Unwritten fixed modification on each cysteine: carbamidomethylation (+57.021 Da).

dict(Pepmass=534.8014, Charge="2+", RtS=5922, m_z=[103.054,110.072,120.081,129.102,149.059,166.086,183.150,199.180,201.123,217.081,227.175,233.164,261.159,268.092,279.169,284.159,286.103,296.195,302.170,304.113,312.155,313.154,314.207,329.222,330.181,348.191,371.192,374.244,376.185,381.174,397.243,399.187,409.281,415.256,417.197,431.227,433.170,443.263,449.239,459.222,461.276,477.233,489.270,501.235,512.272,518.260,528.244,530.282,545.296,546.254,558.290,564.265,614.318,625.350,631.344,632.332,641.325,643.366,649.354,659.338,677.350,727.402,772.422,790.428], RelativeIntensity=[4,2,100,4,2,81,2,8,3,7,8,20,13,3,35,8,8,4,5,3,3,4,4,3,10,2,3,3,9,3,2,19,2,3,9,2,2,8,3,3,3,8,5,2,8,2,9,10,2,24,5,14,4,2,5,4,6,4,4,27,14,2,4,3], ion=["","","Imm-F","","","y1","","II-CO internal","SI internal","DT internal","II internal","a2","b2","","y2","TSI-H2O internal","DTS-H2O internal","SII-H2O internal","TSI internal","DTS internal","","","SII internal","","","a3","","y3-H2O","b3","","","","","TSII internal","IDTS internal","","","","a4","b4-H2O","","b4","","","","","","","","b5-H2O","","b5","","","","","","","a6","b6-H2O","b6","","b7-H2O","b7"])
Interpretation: FIDTSIILF
How sure: confident, 99%
Modifications: none
Elemental formula: C53H81N9O14
Theoretical neutral mass: 1067.5903 Da
Protein's organism: Homo sapiens
Observed mass: 1067.588 Da
Order not shown by the fragments: F1-I2

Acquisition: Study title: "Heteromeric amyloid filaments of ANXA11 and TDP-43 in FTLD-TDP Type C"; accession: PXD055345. This sample is of Homo sapiens origin. Recorded for this sample: material: prefrontal cortex, sarkosyl-insoluble filament extract; clinical group: FTLD-TDP type C; extract: sarkosyl-insoluble, chymotrypsin digest; fraction: 5. Enzyme used for proteolysis: chymotrypsin. Data were collected with HCD fragmentation on Q Exactive Plus.